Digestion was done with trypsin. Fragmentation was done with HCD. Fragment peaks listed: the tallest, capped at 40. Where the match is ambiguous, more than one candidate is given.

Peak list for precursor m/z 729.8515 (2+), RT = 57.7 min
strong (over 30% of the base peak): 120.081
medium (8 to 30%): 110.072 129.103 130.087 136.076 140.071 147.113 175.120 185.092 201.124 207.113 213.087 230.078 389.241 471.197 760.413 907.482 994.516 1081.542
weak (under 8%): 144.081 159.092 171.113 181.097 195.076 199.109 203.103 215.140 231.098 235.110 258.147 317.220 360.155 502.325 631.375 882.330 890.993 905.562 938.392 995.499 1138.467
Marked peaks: 120.081 -> immonium F | 129.103 -> y1-H2O | 130.087 -> y1-NH3 | 147.113 -> y1 | 203.103 -> a2 | 207.113 -> internal FS-CO | 213.087 -> b2-H2O | 231.098 -> b2 | 235.110 -> internal FS | 258.147 -> y2-H2O | 360.155 -> b3-H2O | 389.241 -> y3 | 502.325 -> y4 | 631.375 -> y5 | 760.413 -> y6 | 907.482 -> y7 | 994.516 -> y8 | 1081.542 -> y9
Match: ETFSSFEELLEK
Assignment confidence: very high, 99%
PTMs: none
Explained intensity: 60%
Backbone bonds with an ion: 9 of 11
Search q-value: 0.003
Precursor neutral mass: 1457.688 Da